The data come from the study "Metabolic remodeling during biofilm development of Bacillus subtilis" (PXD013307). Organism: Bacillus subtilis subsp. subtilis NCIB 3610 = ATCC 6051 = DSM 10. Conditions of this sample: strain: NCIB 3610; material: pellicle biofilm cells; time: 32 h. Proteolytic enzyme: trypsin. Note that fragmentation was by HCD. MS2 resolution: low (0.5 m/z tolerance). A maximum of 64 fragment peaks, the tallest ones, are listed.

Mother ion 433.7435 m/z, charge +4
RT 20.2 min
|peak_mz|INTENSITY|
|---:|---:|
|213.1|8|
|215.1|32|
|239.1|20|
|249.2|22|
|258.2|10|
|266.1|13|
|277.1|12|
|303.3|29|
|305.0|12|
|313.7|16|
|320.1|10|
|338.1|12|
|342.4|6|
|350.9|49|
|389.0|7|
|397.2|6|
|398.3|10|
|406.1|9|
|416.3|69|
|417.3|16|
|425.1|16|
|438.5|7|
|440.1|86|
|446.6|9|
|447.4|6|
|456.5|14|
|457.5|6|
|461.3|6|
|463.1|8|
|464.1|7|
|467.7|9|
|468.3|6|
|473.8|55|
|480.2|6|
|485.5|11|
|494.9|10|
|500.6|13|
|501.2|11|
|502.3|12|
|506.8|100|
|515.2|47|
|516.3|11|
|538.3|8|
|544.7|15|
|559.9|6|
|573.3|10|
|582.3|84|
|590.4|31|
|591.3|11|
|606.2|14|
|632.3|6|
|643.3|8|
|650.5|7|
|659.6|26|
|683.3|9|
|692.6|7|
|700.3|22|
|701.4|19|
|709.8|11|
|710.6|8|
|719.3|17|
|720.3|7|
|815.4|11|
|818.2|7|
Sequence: TLVT(-18.01)HQTGPDGQVIKR
Posterior probability: 0.40
Competing matches: TLVTHQT(-18.01)GPDGQVIKR, 0.40; none of these, 0.20
Precursor neutral mass: 1730.945 Da
Ions assigned (best match): {"303.3": "y2 +KR", "416.3": "y3 +I", "515.2": "y4 +V", "643.3": "y5 +Q", "700.3": "y6 +G", "350.9": "y6 2+", "815.4": "y7 +D", "305.0": "y8 3+ +P", "485.5": "y9 2+ +G", "709.8": "y13 2+", "473.8": "y13 3+", "506.8": "y14 3+ +V", "215.1": "b2 +TL", "397.2": "b4 +VT(-18.01)", "398.3": "y3-H2O", "417.3": "y3 isotope"}